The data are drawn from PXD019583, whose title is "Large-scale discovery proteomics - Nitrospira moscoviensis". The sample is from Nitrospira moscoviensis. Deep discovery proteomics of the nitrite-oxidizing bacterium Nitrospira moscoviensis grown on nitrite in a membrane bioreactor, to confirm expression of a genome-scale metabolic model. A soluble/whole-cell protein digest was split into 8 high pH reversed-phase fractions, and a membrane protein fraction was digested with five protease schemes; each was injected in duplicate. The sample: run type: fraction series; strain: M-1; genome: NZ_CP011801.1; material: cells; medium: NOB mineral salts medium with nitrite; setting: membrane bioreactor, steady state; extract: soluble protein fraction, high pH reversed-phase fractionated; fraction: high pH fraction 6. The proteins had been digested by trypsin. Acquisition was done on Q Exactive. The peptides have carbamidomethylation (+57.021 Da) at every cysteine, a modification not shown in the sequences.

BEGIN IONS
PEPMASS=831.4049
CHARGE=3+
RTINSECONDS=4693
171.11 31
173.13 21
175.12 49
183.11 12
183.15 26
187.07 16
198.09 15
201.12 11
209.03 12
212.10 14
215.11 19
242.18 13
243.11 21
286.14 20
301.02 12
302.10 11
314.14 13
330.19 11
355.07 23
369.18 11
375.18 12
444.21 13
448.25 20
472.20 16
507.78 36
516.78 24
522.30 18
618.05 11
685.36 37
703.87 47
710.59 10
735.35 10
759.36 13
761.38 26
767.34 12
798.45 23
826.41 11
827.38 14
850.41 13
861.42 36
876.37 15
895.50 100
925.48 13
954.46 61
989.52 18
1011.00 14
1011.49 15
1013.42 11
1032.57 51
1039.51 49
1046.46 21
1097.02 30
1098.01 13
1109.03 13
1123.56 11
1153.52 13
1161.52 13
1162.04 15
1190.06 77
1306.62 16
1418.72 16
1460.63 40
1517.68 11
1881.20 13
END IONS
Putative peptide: IGEDGLWAEDRW[Dioxidation]HPLYYAIR (fairly confident, 90%)
Modifications: dioxidation on W12 | Error: +0.3 ppm | Share of listed intensity explained: 57%
Peak assignments:
  175.12 y1
  522.30 y4
  685.36 y5
  798.45 y6
  895.50 y7
  448.25 y7++
  1032.57 y8
  516.78 y8++
  703.87 y10++
  761.38 y11++
  861.42 y13++
  954.46 y14++
  1011.00 y15++
  1039.51 y16++
  1097.02 y17++
  1190.06 y19++
  171.11 b2
  472.20 b5
  1460.63 b12
  444.21 a5
  187.07 internal GE
  302.10 internal GED
  375.18 internal RW[Dioxidation]